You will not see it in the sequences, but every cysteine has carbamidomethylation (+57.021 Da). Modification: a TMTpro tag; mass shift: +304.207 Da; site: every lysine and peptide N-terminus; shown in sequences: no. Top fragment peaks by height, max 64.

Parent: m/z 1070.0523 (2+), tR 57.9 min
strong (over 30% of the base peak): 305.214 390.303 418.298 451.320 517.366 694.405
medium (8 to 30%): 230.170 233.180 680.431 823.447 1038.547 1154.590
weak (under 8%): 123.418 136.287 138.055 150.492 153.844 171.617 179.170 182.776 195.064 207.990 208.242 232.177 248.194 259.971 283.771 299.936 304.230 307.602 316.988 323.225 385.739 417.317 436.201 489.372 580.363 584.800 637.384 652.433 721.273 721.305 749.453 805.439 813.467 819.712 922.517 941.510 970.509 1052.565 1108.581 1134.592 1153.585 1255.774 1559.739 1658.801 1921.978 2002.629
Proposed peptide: IVYCTM[Oxidation]EVEGGEK (0.99)
Modifications: oxidation on M6 | Molecular formula: C80[13C]14H153N17[15N]4O30S2 | Calculated mass: 2138.0885 Da | Precursor error: +0.7 ppm | Explained intensity: 67% | Cleavages seen: 10 of 12 | Measured neutral mass: 2138.090 Da | Order not shown by the fragments: C4-T5, M6-E7
Annotation:
mz,ion
305.214,intact tag
390.303,a1
418.298,b1
451.320,y1
489.372,a2
517.366,b2
580.363,y2
637.384,y3
652.433,a3
680.431,b3
694.405,y4
805.439,y5-H2O
823.447,y5
922.517,y6
941.510,b5
1134.592,y8-CH4SO
1153.585,b7-CH4SO
1154.590,b7-CH4SO iso1
1559.739,b11

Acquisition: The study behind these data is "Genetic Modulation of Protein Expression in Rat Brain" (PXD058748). The specimen is from Rattus norvegicus. Conditions of this sample: material: whole brain. Proteins were subjected to digestion with trypsin. Instrument = Orbitrap Fusion; fragmentation = HCD.